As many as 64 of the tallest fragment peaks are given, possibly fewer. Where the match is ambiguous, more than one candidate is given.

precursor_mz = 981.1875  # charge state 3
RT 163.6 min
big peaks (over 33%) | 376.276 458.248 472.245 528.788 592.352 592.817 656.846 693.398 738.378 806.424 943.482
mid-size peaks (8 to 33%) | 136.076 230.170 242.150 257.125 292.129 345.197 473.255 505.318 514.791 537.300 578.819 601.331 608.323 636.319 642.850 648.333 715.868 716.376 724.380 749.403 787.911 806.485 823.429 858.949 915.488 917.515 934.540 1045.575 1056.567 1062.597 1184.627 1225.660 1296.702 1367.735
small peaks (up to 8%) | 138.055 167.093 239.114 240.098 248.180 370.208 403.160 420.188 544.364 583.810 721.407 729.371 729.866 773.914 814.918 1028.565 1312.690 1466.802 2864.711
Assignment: [+229.1629]-DQYLGHLQQYVAAYQQLTSEK[+229.1629] [firm, 99%]
Chemical formula: C127[13C]8H207N31[15N]2O40; Bond coverage: 20 of 20; From protein: Golgin subfamily A member 2 (GOLGA2, Q08379); Residues: 613-633; Taxon: Homo sapiens
Peak identities: Y immonium 136.076; intact tag 230.170; int. LQ 242.150; int. QQ 257.125; int. QY 292.129; b(1) 345.197; int. LQQ 370.208; y(1) 376.276; int. QQY 420.188; b(6)++ 472.245; b(2) 473.255; y(2) 505.318; b(7)++ 528.788; b(8)-H2O++ 583.810; y(3) 592.352; b(8)++ 592.817; a(3) 608.323; b(3) 636.319; b(9)-NH3++ 648.333; b(9)++ 656.846; y(4) 693.398; a(4) 721.407; b(10)-H2O++ 729.371; b(10)-NH3++ 729.866; b(10)++ 738.378; b(4) 749.403; b(11)++ 787.911; b(5) 806.424; y(5) 806.485; b(12)-NH3++ 814.918; b(12)++ 823.429; b(13)++ 858.949; a(6) 915.488; y(6)-NH3 917.515; y(6) 934.540; b(6) 943.482; y(7)-NH3 1045.575; b(7) 1056.567; y(7) 1062.597; b(8) 1184.627; y(8) 1225.660; y(9) 1296.702; b(9) 1312.690; y(10) 1367.735; y(11) 1466.802

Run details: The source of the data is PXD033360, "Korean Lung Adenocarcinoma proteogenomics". The sample was taken from Homo sapiens. Experimental condition: material: lung tissue; clinical group: never-smoker lung adenocarcinoma without EGFR or ALK alteration; extract: tryptic peptides, high-pH reversed-phase fraction, global proteome; fraction: 10. Digestion of the proteins employed trypsin. The mass spectrometer used was Q Exactive, with HCD as the fragmentation method.